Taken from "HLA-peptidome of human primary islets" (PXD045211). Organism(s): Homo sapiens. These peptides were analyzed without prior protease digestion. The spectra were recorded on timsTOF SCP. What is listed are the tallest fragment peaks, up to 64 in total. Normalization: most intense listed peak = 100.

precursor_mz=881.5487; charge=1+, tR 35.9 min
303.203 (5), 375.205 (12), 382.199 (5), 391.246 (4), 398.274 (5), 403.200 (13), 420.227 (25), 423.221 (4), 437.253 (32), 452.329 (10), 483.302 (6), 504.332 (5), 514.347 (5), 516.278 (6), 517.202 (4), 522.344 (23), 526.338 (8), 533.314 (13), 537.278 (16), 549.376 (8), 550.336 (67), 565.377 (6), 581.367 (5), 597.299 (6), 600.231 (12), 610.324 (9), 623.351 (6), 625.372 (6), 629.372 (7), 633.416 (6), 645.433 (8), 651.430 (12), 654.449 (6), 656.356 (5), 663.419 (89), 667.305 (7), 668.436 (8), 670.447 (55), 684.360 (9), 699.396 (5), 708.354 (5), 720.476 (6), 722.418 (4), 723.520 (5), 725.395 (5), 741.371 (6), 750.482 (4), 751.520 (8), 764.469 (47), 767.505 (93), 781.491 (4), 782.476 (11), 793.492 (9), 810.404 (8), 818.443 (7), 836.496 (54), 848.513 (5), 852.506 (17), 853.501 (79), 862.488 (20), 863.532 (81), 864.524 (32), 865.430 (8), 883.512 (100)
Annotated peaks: 670.447 is y6, 767.505 is y7 +P, 437.253 is b4, 550.336 is b5 +I, 663.419 is b6 +L, 764.469 is b7 +T, 750.482 is y7-NH3, 420.227 is b4-NH3, 533.314 is b5-NH3, 522.344 is a5, 863.532 is precursor-H2O, 864.524 is precursor-NH3, 452.329 is PKIL internal, 549.376 is PPKIL internal
Candidate: NPPKILTV
Confidence: 99%
PTMs: none; Formula: C41H72N10O11; Monoisotopic mass: 880.5382 Da; Matched intensity: 50%; Taxon: Homo sapiens; Neutral mass: 880.541 Da